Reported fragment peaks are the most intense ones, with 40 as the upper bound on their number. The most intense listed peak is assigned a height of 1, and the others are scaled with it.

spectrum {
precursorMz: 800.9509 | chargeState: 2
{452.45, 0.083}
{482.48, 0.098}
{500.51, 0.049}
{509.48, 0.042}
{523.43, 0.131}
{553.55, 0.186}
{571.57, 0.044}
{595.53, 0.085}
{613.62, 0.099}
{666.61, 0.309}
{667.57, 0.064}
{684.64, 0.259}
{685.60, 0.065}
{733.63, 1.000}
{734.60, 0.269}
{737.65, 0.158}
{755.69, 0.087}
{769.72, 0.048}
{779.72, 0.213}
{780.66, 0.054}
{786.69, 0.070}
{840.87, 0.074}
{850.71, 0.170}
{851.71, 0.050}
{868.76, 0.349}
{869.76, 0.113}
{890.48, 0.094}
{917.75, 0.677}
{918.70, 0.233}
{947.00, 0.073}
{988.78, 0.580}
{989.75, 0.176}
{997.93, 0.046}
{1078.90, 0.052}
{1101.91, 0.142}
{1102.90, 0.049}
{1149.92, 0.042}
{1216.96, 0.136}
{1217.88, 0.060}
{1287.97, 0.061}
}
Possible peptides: {"LSLADLALAPIASW(+31.99)K": "85%"}
Precursor error: +0.0 ppm
Bond coverage: 8 of 14
Assigned peaks: [(452.45, "y3"), (482.48, "b5-H2O"), (500.51, "b5"), (523.43, "y4"), (595.53, "b6-H2O"), (613.62, "b6"), (666.61, "b7-H2O"), (667.57, "b7-H2O M+1"), (684.64, "b7"), (685.60, "b7 M+1"), (733.63, "y6"), (734.60, "y6 M+1"), (769.72, "a8"), (779.72, "b8-H2O"), (780.66, "b8-H2O M+1"), (786.69, "y7-H2O"), (850.71, "b9-H2O"), (868.76, "b9"), (869.76, "b9 M+1"), (917.75, "y8"), (918.70, "y8 M+1"), (988.78, "y9"), (989.75, "y9 M+1"), (1078.90, "b11"), (1101.91, "y10"), (1102.90, "y10 M+1"), (1149.92, "b12"), (1216.96, "y11"), (1217.88, "y11 M+1"), (1287.97, "y12")]

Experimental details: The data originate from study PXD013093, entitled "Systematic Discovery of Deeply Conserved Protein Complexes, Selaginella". Organism of origin: Selaginella moellendorffii. Sample details: run type: fraction series; material: green tissue; extract: native protein extract, size exclusion chromatography; fraction: SEC fraction 26. Peptides were generated by digestion with trypsin. Tandem mass spectra were obtained on Orbitrap Fusion Lumos. Fragments were measured at unit resolution, so match them within 0.5 m/z.